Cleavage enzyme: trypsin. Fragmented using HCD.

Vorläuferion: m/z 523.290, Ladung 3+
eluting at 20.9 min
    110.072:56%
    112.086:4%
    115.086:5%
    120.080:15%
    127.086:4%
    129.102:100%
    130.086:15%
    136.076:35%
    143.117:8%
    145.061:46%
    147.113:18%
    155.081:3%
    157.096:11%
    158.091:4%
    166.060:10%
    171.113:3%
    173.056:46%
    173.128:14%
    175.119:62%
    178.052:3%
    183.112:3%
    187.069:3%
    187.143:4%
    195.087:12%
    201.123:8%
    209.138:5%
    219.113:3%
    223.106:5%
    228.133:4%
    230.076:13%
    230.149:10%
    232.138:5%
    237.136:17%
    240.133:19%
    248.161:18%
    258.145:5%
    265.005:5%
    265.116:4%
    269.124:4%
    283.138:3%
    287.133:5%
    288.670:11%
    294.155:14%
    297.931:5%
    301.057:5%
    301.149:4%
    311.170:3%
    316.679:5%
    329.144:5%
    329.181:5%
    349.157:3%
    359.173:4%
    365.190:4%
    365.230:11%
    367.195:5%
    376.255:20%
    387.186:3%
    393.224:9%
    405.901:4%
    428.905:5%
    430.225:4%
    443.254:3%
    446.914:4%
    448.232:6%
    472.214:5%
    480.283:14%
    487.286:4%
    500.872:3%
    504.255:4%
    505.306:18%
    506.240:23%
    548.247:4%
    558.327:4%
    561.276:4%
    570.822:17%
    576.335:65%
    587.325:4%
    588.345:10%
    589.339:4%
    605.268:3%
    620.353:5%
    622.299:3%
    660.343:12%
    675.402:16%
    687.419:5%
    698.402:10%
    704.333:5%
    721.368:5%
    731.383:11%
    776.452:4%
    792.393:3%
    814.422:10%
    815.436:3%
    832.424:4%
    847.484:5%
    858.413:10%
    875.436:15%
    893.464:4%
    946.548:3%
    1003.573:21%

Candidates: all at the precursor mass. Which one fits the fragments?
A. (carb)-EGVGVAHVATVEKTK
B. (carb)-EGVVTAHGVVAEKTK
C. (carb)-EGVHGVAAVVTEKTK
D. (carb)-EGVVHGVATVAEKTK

Result: D, (carb)-EGVVHGVATVAEKTK.

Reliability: good, 90%
Ion assignments: 110.072 is immonium H | 129.102 is y1-H2O | 130.086 is y1-NH3 | 143.117 is internal-VA-CO | 145.061 is a1 | 147.113 is y1 | 157.096 is internal-GV | 171.113 is internal-VA | 173.056 is b1 | 173.128 is internal-TV-CO | 183.112 is internal-TV-H2O | 195.087 is internal-HG | 201.123 is internal-TV | 209.138 is internal-VH-CO | 228.133 is internal-GVA | 230.076 is b2 | 230.149 is y2-H2O | 237.136 is internal-VH | 240.133 is internal-EK-H2O | 248.161 is y2 | 258.145 is internal-EK | 283.138 is b5(2+) | 288.670 is y5(2+) | 294.155 is internal-VHG | 301.149 is a3 | 311.170 is internal-AEK-H2O | 329.144 is b3 | 329.181 is internal-AEK | 365.190 is internal-HGVA | 376.255 is y3 | 393.224 is internal-GVVH | 487.286 is y4-H2O | 505.306 is y4 | 558.327 is y5-H2O | 570.822 is y11(2+) | 576.335 is y5 | 620.353 is y12(2+) | 622.299 is b6 | 675.402 is y6 | 698.402 is y14(2+) | 721.368 is b7 | 776.452 is y7 | 792.393 is b8 | 847.484 is y8 | 875.436 is b9-H2O | 893.464 is b9 | 946.548 is y9 | 1003.573 is y10